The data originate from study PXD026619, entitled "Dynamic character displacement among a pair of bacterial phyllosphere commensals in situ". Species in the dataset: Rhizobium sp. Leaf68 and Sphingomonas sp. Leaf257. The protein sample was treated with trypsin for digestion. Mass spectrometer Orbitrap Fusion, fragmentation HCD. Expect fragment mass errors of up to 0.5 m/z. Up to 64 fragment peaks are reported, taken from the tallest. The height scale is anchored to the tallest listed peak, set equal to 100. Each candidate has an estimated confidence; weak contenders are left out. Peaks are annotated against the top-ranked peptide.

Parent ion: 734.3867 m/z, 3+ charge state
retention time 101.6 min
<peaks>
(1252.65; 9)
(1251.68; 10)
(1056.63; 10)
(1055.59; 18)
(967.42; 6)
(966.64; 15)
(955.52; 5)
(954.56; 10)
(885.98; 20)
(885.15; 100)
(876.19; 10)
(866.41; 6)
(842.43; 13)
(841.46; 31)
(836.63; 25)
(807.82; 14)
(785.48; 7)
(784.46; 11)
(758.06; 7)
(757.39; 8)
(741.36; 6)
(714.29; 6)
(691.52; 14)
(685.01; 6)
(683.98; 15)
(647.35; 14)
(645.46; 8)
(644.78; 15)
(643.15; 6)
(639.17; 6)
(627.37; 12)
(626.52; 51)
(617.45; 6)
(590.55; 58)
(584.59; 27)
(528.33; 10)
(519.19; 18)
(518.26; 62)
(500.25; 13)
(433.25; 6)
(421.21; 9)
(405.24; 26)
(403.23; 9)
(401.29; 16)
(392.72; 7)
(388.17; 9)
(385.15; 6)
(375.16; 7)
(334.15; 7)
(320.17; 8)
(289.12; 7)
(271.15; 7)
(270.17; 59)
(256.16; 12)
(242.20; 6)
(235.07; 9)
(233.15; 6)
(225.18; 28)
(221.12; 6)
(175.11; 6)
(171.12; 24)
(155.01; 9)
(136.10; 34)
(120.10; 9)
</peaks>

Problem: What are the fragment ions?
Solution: 175.11 [y1 +R], 401.29 [y3 +II], 647.35 [y5 +MD], 784.46 [y6 +H], 392.72 [y6^2], 841.46 [y7 +G], 421.21 [y7^2], 954.56 [y8 +L], 1055.59 [y9 +T], 528.33 [y9^2], 1251.68 [y11 +PV], 626.52 [y11^2], 683.98 [y12^2 +D], 757.39 [y13^2 +F], 807.82 [y14^2 +T], 836.63 [y15^2 +G], 885.15 [y16^2 +P], 590.55 [y16^3], 966.64 [y17^2 +Y], 644.78 [y17^3], 171.12 [b2 +IG], 270.17 [b3 +V], 433.25 [b4 +Y], 617.45 [y11-H2O^2], 876.19 [y16-H2O^2], 242.20 [a3], 405.24 [a4], 120.10 [imm. F], 136.10 [imm. Y], 842.43 [y7 13C], 955.52 [y8 13C], 1056.63 [y9 13C], 1252.65 [y11 13C]

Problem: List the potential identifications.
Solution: IGVYPGTFDPVTLGHMDIIR
How sure: secure, 99%

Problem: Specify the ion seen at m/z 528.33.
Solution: m/z 528.33 is assigned as y9^2, that is, the last 9 residues (TLGHMDIIR), charge 2+.

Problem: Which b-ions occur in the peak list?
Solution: b2, b3 and b4.

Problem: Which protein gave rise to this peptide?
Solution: Phosphopantetheine adenylyltransferase (coaD, A0A7Y7QSY6, Sphingomonas sanguinis), residues 4 to 23.